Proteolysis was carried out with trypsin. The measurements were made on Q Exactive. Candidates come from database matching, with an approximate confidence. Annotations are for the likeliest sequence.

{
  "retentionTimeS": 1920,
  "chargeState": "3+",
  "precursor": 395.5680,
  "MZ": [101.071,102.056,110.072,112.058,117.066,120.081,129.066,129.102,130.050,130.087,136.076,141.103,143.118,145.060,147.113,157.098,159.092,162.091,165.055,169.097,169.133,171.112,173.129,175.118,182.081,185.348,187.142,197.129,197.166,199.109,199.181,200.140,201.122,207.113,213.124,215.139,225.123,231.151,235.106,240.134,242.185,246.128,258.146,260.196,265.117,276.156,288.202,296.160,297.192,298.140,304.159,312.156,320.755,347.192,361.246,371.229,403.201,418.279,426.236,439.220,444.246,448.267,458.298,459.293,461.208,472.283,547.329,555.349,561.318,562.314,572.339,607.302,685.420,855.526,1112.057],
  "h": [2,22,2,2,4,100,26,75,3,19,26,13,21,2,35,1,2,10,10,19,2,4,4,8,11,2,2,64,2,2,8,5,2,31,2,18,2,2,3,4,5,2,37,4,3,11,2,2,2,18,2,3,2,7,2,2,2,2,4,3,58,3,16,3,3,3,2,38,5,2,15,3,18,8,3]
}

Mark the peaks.
* 102.056 = a(1)
* 129.102 = y(1)-H2O
* 130.087 = y(1)-NH3
* 147.113 = y(1)
* 215.139 = a(2)
* 225.123 = b(2)-H2O
* 258.146 = y(2)-H2O
* 276.156 = y(2)
* 297.192 = internal KPA
* 298.140 = internal PAE
* 312.156 = b(3)-H2O
* 347.192 = y(3)
* 371.229 = b(7)^2+
* 426.236 = y(4)-H2O
* 444.246 = y(4)
* 572.339 = y(5)
* 685.420 = y(6)
* 855.526 = y(8)

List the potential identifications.
EISGILKPAEK [high]

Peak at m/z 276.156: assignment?
m/z 276.156 corresponds to y(2), i.e. the last 2 residues (EK), charge 1+.